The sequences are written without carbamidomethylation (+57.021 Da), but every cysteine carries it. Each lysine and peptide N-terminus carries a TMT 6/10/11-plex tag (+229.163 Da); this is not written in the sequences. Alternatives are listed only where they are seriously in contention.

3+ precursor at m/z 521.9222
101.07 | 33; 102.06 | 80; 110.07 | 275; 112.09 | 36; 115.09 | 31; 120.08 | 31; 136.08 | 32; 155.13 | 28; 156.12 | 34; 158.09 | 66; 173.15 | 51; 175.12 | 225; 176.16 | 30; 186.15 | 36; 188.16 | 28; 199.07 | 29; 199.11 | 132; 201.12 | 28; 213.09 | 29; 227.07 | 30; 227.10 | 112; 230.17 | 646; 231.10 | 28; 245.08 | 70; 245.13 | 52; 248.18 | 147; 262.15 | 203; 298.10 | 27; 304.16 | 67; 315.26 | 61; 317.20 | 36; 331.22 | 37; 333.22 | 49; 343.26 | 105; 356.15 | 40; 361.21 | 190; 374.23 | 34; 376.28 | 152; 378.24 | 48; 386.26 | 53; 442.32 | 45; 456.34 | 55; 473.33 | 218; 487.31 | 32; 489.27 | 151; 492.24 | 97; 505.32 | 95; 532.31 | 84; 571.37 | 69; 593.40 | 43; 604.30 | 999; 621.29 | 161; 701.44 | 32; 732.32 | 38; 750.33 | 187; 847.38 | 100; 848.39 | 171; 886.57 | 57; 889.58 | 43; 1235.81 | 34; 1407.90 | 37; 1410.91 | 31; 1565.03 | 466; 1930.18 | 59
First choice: MQDIPEETESR (99%)
Modifications: only the fixed ones
Formula: C61[13C]4H107N16[15N]O25S
Calculated mass: 1562.7449 Da
Backbone bonds with an ion: 9 of 10
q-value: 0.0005
Protein match: Rho guanine nucleotide exchange factor 2 (ARHGEF2, Q92974)
Species: Homo sapiens
Precursor neutral mass: 1562.745 Da
Stretches of unproven order: T8-E9
Peaks accounted for: 101.07 Imm-Q | 102.06 Imm-E | 112.09 Imm-R-NH3 | 158.09 y1-NH3 | 175.12 y1 | 230.17 cleaved tag | 245.13 y2-NH3 | 262.15 y2 | 333.22 a1 | 356.15 int PEE | 361.21 b1 | 489.27 b2 | 492.24 y4 | 604.30 b3 | 621.29 y5 | 732.32 y6-H2O | 750.33 y6 | 847.38 y7

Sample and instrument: Species sampled: Homo sapiens. The sample: strain: iPSC line with NKX2-1 GFP and SFTPC tdTomato reporters; material: iPSC-derived alveolar epithelial type 2 cells; genotype: doxycycline-inducible KRAS G12D in AAVS1; extract: whole proteome; tmt mix: doxycycline vs vehicle. The proteins had been digested by trypsin. These spectra were measured on Q Exactive HF-X. Note that fragments of known charge are reported as if singly charged.